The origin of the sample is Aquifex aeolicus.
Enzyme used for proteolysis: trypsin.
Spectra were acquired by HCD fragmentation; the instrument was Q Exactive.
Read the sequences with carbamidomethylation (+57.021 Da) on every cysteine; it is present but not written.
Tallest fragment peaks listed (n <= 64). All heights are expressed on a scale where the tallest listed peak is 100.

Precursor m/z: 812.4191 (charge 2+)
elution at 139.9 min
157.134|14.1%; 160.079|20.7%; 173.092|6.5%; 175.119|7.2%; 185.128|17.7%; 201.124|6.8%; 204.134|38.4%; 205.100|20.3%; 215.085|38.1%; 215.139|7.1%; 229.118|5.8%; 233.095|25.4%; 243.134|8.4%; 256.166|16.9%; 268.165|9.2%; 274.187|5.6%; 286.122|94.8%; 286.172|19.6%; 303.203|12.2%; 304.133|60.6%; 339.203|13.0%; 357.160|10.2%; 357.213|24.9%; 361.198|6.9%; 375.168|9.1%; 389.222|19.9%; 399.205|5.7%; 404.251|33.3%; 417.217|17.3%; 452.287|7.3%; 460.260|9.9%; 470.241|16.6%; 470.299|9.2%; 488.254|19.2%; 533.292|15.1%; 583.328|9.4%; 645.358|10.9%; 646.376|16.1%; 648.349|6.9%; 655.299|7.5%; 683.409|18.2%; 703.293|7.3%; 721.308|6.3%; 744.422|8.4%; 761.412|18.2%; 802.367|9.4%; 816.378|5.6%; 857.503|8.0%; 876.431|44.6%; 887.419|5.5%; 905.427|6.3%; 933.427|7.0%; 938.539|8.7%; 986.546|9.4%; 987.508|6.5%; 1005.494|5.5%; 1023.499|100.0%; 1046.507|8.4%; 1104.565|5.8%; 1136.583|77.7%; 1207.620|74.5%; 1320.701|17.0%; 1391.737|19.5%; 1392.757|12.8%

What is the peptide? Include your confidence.
MTALALFDDLETVGK
Assignment confidence: secure
Competing matches: none close

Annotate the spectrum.
204.13 y2, 303.20 y3, 404.25 y4, 533.29 y5, 646.38 y6, 876.43 y8, 1023.50 y9, 1136.58 y10, 1207.62 y11, 1320.70 y12, 1391.74 y13, 233.10 b2, 304.13 b3, 417.22 b4, 488.25 b5, 286.17 y3-NH3, 1005.49 y9-H2O, 215.09 b2-H2O, 286.12 b3-H2O, 399.21 b4-H2O, 470.24 b5-H2O, 583.33 b6-H2O, 205.10 a2, 389.22 a4, 460.26 a5, 157.13 int. AL-CO, 173.09 int. TA, 185.13 int. AL, 201.12 int. TV, 215.14 int. LE-CO, 229.12 int. DL, 243.13 int. LE, 256.17 int. ALA, 357.21 int. TALA

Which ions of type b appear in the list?
b2, b3, b4 and b5.

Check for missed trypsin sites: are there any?
Missed cleavages: none.

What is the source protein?
D-lactate dehydrogenase (dld1, O67645), residues 244 to 258.